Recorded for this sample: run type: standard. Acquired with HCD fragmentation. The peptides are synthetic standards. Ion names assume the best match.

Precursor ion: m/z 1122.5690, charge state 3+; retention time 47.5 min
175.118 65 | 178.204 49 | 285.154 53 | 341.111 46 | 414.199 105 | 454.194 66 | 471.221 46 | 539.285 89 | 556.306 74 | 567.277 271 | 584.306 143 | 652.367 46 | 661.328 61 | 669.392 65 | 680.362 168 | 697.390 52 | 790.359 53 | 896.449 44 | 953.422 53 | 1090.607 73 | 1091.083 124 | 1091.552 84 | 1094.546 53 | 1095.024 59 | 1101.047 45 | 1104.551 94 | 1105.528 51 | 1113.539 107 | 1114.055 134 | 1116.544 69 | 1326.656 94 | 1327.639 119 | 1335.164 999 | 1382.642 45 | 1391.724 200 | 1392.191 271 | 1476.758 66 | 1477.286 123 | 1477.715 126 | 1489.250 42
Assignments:
- y1 +R, 175.118
- y4 +WYH, 661.328
- y5 +E, 790.359
- y6 +Y, 953.422
- y17++, 1104.551
- y21++, 1335.164
- y24++ +GLI, 1476.758
- b3 +LGN, 285.154
- b4 +E, 414.199
- b5 +G, 471.221
- b6 +L, 584.306
- b7 +I, 697.390
- y21-NH3++, 1326.656
- b5-NH3, 454.194
- b6-NH3, 567.277
- b7-NH3, 680.362
- a7, 669.392
- precursor-H2O+++, 1116.544
Sequence: LGNEGLIPSNYVTENKITNLEIYEWYHR, high
Modified residues: none
Chemical formula: C153H229N39O47
Calculated mass: 3364.6728 Da
Error: +3.7 ppm
Intensity explained: 56%
Observed mass: 3364.685 Da